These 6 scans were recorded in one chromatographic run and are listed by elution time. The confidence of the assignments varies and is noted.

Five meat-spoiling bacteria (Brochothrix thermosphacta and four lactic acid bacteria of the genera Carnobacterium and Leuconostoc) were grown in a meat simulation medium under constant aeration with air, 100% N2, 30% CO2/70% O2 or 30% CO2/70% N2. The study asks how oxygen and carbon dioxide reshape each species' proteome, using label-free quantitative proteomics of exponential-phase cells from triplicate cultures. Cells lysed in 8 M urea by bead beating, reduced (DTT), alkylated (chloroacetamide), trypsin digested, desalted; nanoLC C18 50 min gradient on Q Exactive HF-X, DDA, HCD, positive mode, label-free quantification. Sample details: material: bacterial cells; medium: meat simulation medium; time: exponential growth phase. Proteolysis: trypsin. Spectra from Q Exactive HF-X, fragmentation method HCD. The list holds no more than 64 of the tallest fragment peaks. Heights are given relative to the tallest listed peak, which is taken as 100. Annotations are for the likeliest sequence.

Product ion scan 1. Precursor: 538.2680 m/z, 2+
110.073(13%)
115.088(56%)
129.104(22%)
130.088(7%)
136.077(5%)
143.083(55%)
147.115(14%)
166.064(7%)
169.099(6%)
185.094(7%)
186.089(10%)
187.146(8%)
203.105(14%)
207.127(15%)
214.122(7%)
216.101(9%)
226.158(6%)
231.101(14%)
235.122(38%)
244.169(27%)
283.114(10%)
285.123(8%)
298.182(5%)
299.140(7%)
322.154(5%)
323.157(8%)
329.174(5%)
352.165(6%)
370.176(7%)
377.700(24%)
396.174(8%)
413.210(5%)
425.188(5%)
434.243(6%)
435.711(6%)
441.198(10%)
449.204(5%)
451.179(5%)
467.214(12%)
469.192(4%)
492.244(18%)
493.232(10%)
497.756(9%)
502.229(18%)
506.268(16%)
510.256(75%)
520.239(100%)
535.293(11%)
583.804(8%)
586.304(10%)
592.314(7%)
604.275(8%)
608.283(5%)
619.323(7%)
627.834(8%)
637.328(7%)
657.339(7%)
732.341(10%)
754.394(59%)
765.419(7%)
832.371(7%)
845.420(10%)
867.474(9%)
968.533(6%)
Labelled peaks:
147.115	y1
244.169	y2
637.328	y5
765.419	y6
832.371	b6
129.104	y1-H2O
130.088	y1-NH3
226.158	y2-H2O
619.323	y5-H2O
283.114	a2
506.268	p-CH4SO(2+)
136.077	Imm-Y
Peptide matches:
- M[Oxidation]YKETYPK - very likely, 90%
Precursor error: +14.7 ppm
Backbone bonds with an ion: 4 of 7
Precursor neutral mass: 1074.521 Da

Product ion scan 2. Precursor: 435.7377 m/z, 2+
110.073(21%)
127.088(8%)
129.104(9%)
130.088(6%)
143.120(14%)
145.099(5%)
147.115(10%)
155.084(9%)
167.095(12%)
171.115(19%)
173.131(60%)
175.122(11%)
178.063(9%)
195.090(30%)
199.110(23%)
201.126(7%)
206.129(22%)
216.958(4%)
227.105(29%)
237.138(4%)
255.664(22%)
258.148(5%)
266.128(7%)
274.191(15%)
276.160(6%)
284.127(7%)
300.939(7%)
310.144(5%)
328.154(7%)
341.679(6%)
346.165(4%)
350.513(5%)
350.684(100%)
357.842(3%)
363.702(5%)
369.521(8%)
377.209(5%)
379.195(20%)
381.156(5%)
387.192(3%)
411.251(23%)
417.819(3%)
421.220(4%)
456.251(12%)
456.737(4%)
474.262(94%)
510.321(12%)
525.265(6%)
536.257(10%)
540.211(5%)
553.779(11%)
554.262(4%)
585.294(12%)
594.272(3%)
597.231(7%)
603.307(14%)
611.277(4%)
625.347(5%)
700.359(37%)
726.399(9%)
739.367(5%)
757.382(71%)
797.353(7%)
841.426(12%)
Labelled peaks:
147.115	y1
276.160	y2
377.209	y3
474.262	y4
603.307	y5
700.359	y6
350.684	y6(2+)
757.382	y7
379.195	y7(2+)
171.115	b2
129.104	y1-H2O
130.088	y1-NH3
258.148	y2-H2O
456.251	y4-H2O
585.294	y5-H2O
341.679	y6-H2O(2+)
739.367	y7-H2O
143.120	a2
127.088	int(GP-CO)
155.084	int(GP)
199.110	int(PT)
227.105	int(PE)
284.127	int(GPE)
310.144	int(EPT-H2O)
328.154	int(EPT)
Peptide matches:
- LGPEPTEK - near certain, 99%
Precursor error: +13.1 ppm
Backbone bonds with an ion: 7 of 7
Precursor neutral mass: 869.461 Da
Likely interfering peptide: SIGHADTDVHVR [z=3] - y1 175.122, b2 201.126, y2 274.191, y3 411.251, y4 510.321, y5 625.347, y6 726.399, b8 797.353, y7 841.426

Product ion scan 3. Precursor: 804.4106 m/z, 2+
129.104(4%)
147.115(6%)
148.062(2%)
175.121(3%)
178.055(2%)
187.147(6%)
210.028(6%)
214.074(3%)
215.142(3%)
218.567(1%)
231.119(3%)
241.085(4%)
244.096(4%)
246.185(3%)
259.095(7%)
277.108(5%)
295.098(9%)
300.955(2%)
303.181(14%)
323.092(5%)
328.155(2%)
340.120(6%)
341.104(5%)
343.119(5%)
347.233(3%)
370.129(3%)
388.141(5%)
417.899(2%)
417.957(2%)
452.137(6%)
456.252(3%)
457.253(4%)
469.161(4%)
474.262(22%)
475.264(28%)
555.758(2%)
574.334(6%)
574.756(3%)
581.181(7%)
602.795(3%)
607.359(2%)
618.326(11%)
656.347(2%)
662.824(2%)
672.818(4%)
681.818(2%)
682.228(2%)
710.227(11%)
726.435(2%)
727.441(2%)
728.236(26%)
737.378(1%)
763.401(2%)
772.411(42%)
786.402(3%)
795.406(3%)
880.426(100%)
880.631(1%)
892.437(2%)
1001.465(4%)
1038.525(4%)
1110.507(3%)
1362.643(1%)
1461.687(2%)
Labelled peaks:
147.115	y1
246.185	y2
347.233	y3
607.359	y5
656.347	b5
1001.465	b8
574.756	b9(2+)
1362.643	b11
681.818	b11(2+)
1461.687	b12
129.104	y1-H2O
672.818	b11-H2O(2+)
772.411	p-CH4SO(2+)
795.406	p-H2O(2+)
Peptide matches:
- IRQEETEDM[Oxidation]LTVK - very likely, 90%
Precursor error: +12.1 ppm
Backbone bonds with an ion: 6 of 12
Precursor neutral mass: 1606.807 Da

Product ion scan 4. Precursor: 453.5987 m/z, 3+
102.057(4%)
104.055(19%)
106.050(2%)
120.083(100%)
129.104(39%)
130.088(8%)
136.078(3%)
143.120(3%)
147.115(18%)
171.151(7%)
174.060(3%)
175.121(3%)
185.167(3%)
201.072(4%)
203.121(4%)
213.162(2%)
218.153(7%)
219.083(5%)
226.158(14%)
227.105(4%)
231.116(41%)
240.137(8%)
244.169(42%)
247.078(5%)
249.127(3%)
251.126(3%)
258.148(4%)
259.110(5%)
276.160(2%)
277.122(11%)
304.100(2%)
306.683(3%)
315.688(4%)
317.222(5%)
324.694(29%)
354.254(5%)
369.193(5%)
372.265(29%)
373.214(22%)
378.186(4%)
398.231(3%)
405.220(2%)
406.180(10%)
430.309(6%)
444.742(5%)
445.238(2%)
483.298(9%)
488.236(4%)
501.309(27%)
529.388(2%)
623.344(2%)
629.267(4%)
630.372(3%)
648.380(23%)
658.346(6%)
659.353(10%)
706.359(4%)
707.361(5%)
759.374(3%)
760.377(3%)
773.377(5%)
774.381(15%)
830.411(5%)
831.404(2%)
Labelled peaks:
147.115	y1
218.153	y2
317.222	y3
430.309	y4
759.374	b7
830.411	b8
129.104	y1-H2O
130.088	y1-NH3
249.127	b4-NH3(2+)
102.057	Imm-E
Peptide matches:
- LDRETSGAVIVAK - very likely, 90%
Precursor error: +13.0 ppm
Backbone bonds with an ion: 6 of 12
Precursor neutral mass: 1357.774 Da
Likely interfering peptide: MDGIDPEK [z=2] - b2 247.078, y2 276.160, b3 304.100, y3 373.214, b6 629.267, y6 658.346, y7 773.377

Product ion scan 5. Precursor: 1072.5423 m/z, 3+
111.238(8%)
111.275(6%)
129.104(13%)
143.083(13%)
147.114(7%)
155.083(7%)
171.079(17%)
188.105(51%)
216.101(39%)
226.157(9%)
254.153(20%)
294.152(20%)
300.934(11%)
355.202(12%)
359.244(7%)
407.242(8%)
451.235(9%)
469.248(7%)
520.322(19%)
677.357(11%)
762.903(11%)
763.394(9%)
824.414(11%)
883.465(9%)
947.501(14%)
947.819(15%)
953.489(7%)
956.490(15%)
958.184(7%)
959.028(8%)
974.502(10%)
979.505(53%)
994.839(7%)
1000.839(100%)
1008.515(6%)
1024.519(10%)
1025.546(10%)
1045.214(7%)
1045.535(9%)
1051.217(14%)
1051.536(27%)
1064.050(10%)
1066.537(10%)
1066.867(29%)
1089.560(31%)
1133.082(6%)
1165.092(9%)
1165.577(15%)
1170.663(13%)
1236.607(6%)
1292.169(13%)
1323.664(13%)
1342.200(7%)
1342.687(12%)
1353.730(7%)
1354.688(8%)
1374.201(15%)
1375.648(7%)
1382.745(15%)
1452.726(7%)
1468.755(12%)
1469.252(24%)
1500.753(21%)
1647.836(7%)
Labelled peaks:
147.114	y1
294.152	y2
407.242	y3
520.322	y4
1089.560	y9
1236.607	y10
824.414	y14(2+)
1024.519	y19(2+)
1323.664	y25(2+)
1374.201	y26(2+)
1500.753	y29(2+)
1000.839	y29(3+)
216.101	b2
469.248	b5
129.104	y1-H2O
974.502	y8-H2O
1468.755	y29-CH4SO(2+)
451.235	b5-H2O
1647.836	b18-H2O
1452.726	b29-H2O(2+)
188.105	a2
1066.537	p-H2O(3+)
1066.867	p-NH3(3+)
254.153	int(PGV)
355.202	int(TPGV)
1469.252	y29-CH4SO(2+) 13C
Peptide matches:
- NTPGVTGFLGSHGAGSKPNSLM[Oxidation]PEEVDLLM[Oxidation]K - very likely, 90%
Precursor error: +12.8 ppm
Backbone bonds with an ion: 11 of 30
Precursor neutral mass: 3214.605 Da

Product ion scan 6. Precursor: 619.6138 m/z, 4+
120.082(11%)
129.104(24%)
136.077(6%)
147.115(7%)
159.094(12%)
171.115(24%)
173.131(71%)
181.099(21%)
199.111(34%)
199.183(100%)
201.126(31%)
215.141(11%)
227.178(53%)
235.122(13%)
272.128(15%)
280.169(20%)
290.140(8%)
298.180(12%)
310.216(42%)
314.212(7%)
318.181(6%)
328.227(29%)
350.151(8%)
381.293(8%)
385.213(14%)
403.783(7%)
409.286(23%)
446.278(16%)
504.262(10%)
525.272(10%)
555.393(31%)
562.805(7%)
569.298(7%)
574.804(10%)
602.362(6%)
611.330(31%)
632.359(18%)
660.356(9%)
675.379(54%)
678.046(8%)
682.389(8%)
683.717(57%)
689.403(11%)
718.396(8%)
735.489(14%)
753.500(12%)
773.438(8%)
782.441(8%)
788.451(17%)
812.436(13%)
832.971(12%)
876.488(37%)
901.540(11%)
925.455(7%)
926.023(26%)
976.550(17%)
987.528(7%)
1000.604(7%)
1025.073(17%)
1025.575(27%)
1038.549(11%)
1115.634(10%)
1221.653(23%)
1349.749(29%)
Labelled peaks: -
Peptide matches: unassigned
Precursor neutral mass: 2474.426 Da